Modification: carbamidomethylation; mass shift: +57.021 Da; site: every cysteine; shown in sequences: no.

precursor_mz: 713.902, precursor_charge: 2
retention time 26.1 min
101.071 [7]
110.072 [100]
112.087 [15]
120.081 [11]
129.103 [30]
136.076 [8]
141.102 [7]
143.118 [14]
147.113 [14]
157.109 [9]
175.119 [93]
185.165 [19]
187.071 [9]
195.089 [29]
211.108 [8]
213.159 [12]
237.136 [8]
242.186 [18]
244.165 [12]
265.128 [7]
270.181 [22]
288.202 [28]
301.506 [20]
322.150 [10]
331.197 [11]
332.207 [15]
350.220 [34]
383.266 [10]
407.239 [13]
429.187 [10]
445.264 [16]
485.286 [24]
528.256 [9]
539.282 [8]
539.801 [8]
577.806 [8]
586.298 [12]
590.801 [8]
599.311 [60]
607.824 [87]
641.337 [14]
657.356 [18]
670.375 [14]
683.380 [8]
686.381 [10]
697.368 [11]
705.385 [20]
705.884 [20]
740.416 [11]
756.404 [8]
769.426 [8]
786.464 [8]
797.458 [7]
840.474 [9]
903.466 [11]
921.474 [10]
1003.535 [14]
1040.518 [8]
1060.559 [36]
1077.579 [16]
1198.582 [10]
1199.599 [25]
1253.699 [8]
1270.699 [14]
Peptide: IVHGYAVIENRR 99%
Mods: none
Calculated monoisotopic mass: 1425.7841 Da
Share of listed intensity explained: 62%
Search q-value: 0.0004
Protein: Thioesterase family protein (OGH68_27430, A0ABY6ICU6)
Residues: 290-301
Species: Streptomyces peucetius
Measured neutral mass: 1425.789 Da
Interpreted peaks:
  110.07 H immonium
  175.12 y1
  607.82 y10++
  599.31 y10-NH3++
  1060.56 y9-NH3
  350.22 b3
  195.09 internal HG
  705.88 p-NH3++ 13C
  705.39 p-NH3++
  185.17 a2
  657.36 y11++
  1077.58 y9
  445.26 y3
  332.21 b3-H2O
  112.09 R-NH3 immonium
  670.38 y5-NH3
  641.34 b6
  1003.54 y8-NH3
  407.24 b4
  213.16 b2
  740.42 b7
  429.19 internal HGYA
  157.11 y1-H2O
  840.47 y7-NH3
  136.08 Y immonium
  786.46 y6
  237.14 internal VH
  769.43 y6-NH3

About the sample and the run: Origin (species): Streptomyces peucetius subsp. caesius. The peptides result from digestion with trypsin. Run on Q Exactive HF, fragmented with HCD.